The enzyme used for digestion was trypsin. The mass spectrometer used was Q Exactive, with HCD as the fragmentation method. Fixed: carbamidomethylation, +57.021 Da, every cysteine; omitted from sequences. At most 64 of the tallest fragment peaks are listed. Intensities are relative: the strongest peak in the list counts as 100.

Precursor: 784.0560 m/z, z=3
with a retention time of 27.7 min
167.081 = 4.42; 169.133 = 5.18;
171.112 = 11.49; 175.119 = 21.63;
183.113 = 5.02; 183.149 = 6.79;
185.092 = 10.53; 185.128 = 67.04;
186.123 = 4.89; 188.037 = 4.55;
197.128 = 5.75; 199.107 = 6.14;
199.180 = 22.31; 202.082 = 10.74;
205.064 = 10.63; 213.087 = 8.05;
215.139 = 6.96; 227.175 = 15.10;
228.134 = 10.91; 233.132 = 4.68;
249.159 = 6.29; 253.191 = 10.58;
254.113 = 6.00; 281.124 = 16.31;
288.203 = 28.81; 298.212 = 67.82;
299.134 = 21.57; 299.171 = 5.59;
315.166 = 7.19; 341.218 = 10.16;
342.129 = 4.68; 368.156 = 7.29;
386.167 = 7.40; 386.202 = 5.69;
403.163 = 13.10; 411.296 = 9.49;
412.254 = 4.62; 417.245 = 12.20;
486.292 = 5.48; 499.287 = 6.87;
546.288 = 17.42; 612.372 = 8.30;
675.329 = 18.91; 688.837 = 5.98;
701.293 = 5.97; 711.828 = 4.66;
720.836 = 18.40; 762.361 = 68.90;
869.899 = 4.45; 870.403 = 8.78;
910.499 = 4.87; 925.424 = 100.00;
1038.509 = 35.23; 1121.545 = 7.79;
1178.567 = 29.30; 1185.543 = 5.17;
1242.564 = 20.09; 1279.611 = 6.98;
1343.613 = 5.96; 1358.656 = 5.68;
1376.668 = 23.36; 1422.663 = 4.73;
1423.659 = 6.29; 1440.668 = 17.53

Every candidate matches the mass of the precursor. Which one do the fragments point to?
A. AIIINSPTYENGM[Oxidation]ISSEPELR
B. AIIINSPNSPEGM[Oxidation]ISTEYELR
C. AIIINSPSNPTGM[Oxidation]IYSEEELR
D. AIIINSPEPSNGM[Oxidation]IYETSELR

Option C, AIIINSPSNPTGM[Oxidation]IYSEEELR. b and y ions matched to peaks: 8 for A, 12 for B, 19 for C and 8 for D.

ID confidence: 0.99
Ions assigned: int SP-H2O = 167.081, int PT-CO = 171.112, y1 = 175.119, int SP = 185.092, b2 = 185.128, int PT = 199.107, int II-CO = 199.180, int NS = 202.082, int GM[Oxidation] = 205.064, int II = 227.175, int IN = 228.134, int NSP-H2O = 281.124, y2 = 288.203, b3 = 298.212, int NSP = 299.134, int INS = 315.166, int IIN = 341.218, int NSPS = 386.167, int PTGM[Oxidation] = 403.163, b4 = 411.296, y3 = 417.245, y4 = 546.288, b6 = 612.372, y5 = 675.329, y12-CH4SO^2 = 688.837, y12-H2O^2 = 711.828, y12^2 = 720.836, y6 = 762.361, y15^2 = 869.899, y15^2 M+1 = 870.403, b9 = 910.499, y7 = 925.424, y8 = 1038.509, y9-CH4SO = 1121.545, y10-CH4SO = 1178.567, y9 = 1185.543, y10 = 1242.564, y11-CH4SO = 1279.611, y11 = 1343.613, y12-CH4SO = 1376.668, y12-H2O = 1422.663, y12-H2O M+1 = 1423.659, y12 = 1440.668